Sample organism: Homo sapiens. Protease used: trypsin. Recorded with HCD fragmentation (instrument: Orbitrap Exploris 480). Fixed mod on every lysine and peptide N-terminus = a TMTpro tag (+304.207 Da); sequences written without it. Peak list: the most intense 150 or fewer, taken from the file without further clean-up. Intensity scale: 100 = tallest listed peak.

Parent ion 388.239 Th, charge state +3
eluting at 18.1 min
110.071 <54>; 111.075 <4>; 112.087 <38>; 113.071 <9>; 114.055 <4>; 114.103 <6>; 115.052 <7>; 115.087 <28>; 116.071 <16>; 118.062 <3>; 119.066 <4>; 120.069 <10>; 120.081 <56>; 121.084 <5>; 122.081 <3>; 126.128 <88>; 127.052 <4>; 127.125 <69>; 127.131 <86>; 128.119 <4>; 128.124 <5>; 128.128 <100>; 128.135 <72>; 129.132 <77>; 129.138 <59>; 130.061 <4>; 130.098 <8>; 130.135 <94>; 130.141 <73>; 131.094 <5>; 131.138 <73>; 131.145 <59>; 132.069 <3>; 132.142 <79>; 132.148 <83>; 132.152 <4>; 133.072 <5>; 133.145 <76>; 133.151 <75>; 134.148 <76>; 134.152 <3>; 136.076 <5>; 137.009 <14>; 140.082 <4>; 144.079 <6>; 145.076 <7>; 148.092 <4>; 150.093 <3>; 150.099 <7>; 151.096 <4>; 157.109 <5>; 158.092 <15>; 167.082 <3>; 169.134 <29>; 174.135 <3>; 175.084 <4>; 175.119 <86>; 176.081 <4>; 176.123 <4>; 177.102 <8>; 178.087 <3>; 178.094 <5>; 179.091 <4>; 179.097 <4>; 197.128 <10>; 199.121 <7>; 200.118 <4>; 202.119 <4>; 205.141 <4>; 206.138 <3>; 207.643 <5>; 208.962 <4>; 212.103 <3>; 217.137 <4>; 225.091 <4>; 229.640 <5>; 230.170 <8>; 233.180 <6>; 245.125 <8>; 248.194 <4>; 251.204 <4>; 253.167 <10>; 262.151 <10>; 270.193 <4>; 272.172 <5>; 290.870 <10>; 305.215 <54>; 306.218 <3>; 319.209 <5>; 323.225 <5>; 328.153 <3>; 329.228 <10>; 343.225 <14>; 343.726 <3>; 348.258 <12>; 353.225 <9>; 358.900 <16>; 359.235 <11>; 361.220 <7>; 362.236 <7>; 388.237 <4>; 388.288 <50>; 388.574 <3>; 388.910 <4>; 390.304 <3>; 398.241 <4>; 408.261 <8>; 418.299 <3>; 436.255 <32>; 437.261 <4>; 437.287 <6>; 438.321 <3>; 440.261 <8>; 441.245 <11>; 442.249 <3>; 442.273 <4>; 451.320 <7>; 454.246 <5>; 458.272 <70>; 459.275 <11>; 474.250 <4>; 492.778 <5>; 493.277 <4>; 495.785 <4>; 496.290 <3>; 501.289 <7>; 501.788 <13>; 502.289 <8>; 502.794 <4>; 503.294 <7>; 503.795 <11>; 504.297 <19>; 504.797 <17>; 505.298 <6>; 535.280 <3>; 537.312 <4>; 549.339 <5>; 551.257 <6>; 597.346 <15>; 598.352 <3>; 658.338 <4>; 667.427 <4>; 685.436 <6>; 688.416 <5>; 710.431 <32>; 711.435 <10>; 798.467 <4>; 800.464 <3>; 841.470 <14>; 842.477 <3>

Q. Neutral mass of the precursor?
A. Result 1161.695 Da; calc: (m/z − 1.00728) × 3.

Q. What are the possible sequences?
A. MLRPVSR (confident)

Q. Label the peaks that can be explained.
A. immonium R-NH3 = 112.09, reporter = 126.13, reporter = 127.13, reporter = 127.13, reporter = 128.12, reporter = 128.13, reporter = 128.14, reporter = 129.13, reporter = 129.14, reporter = 130.14, reporter = 130.14, reporter = 131.14, reporter = 131.15, reporter = 132.14, reporter = 132.15, reporter = 132.15, reporter = 133.15, reporter = 133.15, reporter = 134.15, reporter = 134.15, y1-H2O = 157.11, y1-NH3 = 158.09, y1 = 175.12, y1 isotope = 176.12, y4++ = 229.64, y2-NH3 = 245.13, y2 = 262.15, cleaved tag = 305.22, cleaved tag isotope = 306.22, b3++ = 353.23, y3 = 361.22, precursor+++ = 388.24, precursor+++ isotope = 388.57, precursor+++ 2nd isotope = 388.91, a1 = 408.26, b1 = 436.26, b1 isotope = 437.26, y4-H2O = 440.26, y4-NH3 = 441.25, y4-NH3 isotope = 442.25, y4 = 458.27, y4 isotope = 459.28, b2 = 549.34, y5-NH3 = 597.35, y5-NH3 isotope = 598.35, b3-NH3 = 688.42, y6-NH3 = 710.43, y6-NH3 isotope = 711.44